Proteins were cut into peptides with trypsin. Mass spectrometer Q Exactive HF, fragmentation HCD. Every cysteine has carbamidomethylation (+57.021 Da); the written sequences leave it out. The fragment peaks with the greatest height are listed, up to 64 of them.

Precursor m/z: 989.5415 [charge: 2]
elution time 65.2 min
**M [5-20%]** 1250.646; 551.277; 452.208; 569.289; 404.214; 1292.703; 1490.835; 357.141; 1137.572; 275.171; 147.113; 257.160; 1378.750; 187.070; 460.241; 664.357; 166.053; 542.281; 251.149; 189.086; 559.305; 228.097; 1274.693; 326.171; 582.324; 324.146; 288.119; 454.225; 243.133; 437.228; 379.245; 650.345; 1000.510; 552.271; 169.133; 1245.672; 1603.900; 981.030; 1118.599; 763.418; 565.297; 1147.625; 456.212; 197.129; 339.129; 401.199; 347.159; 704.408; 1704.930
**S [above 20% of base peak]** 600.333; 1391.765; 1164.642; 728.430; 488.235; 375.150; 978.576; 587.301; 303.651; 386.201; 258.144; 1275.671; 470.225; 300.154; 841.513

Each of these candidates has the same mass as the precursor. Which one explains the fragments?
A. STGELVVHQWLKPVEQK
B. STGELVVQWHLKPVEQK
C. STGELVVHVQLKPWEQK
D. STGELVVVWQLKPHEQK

Which one? B, STGELVVQWHLKPVEQK.

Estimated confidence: high, 99%
Fragment annotation: 600.333 -> y5, 1391.765 -> y11, 1164.642 -> y9, 728.430 -> y6, 488.235 -> b5, 375.150 -> b4, 978.576 -> y8, 587.301 -> b6, 386.201 -> y3-H2O, 258.144 -> y2-NH3, 1275.671 -> y10-NH3, 470.225 -> b5-H2O, 300.154 -> int(GEL), 841.513 -> y7, 1250.646 -> b11, 569.289 -> b10++, 404.214 -> y3, 1292.703 -> y10, 1490.835 -> y12, 357.141 -> b4-H2O, 1137.572 -> b10, 275.171 -> y2, 147.113 -> y1, 257.160 -> y2-H2O, 1378.750 -> b12, 187.070 -> int(GE), 460.241 -> a5, 251.149 -> int(HL), 189.086 -> b2, 559.305 -> a6, 228.097 -> b3-H2O, 1274.693 -> y10-H2O, 326.171 -> int(PVE), 582.324 -> y5-H2O, 324.146 -> int(WH), 288.119 -> int(TGE), 454.225 -> int(PVEQ), 243.133 -> int(EL), 437.228 -> int(WHL), 379.245 -> int(HLK), 1000.510 -> b9, 169.133 -> int(PV-CO), 981.030 -> precursor-NH3++, 1147.625 -> y9-NH3, 197.129 -> int(PV), 401.199 -> int(TGEL)